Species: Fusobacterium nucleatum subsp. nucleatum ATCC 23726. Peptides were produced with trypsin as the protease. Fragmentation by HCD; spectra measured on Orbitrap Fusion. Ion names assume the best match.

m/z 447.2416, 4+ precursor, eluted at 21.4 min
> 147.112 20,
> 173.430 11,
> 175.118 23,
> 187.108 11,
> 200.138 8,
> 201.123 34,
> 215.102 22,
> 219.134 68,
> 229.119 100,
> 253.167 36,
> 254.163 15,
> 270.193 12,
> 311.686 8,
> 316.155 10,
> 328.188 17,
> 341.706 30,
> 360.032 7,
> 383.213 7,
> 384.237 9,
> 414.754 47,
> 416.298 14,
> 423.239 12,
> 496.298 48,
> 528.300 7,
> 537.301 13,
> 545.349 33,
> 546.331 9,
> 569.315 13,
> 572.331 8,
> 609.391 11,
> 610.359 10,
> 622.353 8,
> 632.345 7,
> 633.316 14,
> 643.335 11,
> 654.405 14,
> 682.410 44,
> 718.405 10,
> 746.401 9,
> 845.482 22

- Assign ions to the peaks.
  175.12	y1 +R
416.30	y3 +LK
545.35	y4 +E
682.41	y5 +H
341.71	y5++
845.48	y6 +Y
423.24	y6++
572.33	y9++ +ANL
270.19	b2 +IR
496.30	b4 +PE
643.34	b5 +M(+15.99)
200.14	y3-NH3++
528.30	y8-NH3++
253.17	b2-NH3

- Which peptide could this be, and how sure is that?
  IRPEM(+15.99)ANLYHELKR
Chance of being right: 0.99